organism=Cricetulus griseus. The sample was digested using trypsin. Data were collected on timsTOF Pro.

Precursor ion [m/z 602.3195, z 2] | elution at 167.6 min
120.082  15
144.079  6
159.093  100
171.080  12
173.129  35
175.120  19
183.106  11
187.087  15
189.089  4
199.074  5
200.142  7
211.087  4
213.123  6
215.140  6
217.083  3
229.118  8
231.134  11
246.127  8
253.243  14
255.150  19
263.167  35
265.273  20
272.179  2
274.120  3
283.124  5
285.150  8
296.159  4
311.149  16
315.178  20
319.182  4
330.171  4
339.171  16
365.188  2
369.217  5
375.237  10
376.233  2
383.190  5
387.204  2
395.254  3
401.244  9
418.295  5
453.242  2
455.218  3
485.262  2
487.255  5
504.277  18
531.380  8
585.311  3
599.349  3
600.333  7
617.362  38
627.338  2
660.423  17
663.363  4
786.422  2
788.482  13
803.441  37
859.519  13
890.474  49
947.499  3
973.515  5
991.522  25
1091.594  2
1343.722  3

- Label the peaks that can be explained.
  y1 = 175.120; y3 = 375.237; y4 = 504.277; y5 = 617.362; y6 = 803.441; y7 = 890.474; y8 = 991.522; b2 = 213.123; y4-NH3 = 487.255; y5-H2O = 599.349; y5-NH3 = 600.333; y6-NH3 = 786.422; y8-H2O = 973.515; b3-H2O = 296.159; b4-H2O = 383.190; int(TS) = 189.089; int(ES) = 217.083; int(SW) = 274.120; int(SWL) = 387.204; immonium W = 159.093

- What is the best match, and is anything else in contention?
  [+42.0106]-AVTSWLESLR
Confidence in the match: 0.99
Alternative assignments: none

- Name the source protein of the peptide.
  Protein DPCD (Dpcd, A0A9J7FKZ3), residues 2 to 11.

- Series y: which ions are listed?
  y1, y3, y4, y5, y6, y7 and y8.

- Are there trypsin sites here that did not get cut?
  Zero.